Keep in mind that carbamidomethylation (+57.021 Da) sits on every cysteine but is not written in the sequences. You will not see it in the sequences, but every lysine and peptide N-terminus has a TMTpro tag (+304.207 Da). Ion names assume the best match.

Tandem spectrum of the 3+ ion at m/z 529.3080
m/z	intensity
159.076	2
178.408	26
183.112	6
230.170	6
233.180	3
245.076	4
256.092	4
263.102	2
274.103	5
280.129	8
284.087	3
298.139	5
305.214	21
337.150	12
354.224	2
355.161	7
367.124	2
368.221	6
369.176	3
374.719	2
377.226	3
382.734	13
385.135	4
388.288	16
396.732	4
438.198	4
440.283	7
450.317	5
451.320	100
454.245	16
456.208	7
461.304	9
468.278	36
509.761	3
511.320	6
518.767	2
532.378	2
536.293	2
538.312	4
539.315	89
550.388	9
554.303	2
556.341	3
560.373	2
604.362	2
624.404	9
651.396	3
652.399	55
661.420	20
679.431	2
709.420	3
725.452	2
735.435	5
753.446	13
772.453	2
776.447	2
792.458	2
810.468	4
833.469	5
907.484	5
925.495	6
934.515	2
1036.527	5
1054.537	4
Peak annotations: 305.214 is cleaved tag, 451.320 is y(1), 661.420 is y(3)-H2O, 679.431 is y(3), 776.447 is y(4)-H2O, 792.458 is b(5), 907.484 is b(6)
Sequence: ALGVM[+15.9949]DDLK (prob. 0.85); something unlisted (prob. 0.15)
Calculated mass: 1584.9042 Da; Error: -1.3 ppm; Intensity explained: 24%; Cleavages seen: 3 of 8; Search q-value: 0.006; Stretches of unproven order: A1-M5, D7-L8

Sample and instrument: The sample comes from Homo sapiens. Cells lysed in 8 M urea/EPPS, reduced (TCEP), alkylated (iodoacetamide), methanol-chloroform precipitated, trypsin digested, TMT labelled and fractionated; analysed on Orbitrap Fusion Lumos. Enzyme: trypsin. Acquisition details: instrument Orbitrap Fusion Lumos, fragmentation HCD.